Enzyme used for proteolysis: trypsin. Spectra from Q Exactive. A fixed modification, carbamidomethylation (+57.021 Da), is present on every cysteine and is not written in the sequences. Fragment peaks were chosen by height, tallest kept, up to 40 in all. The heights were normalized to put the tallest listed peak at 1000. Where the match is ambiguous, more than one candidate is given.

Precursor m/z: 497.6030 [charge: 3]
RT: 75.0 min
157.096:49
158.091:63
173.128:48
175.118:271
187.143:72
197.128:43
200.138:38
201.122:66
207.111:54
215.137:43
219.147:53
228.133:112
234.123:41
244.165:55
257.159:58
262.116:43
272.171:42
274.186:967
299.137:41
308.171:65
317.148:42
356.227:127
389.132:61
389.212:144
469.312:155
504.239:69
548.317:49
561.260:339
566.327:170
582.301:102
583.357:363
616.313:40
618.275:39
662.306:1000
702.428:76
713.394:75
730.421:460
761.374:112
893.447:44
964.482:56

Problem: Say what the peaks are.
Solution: internal GV = 157.096 | y1-NH3 = 158.091 | internal VT-CO = 173.128 | y1 = 175.118 | internal IN-CO = 200.138 | internal VT = 201.122 | internal IN = 228.133 | internal NF-CO = 234.123 | y2-NH3 = 257.159 | internal NF = 262.116 | y2 = 274.186 | b4 = 356.227 | y3 = 389.212 | b5 = 469.312 | y4 = 504.239 | y5 = 561.260 | b6-NH3 = 566.327 | b6 = 583.357 | y6 = 662.306 | a7 = 702.428 | b7-NH3 = 713.394 | b7 = 730.421 | y7 = 761.374

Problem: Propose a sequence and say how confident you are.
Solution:
1. KGVAINFVTGDDVR [99%]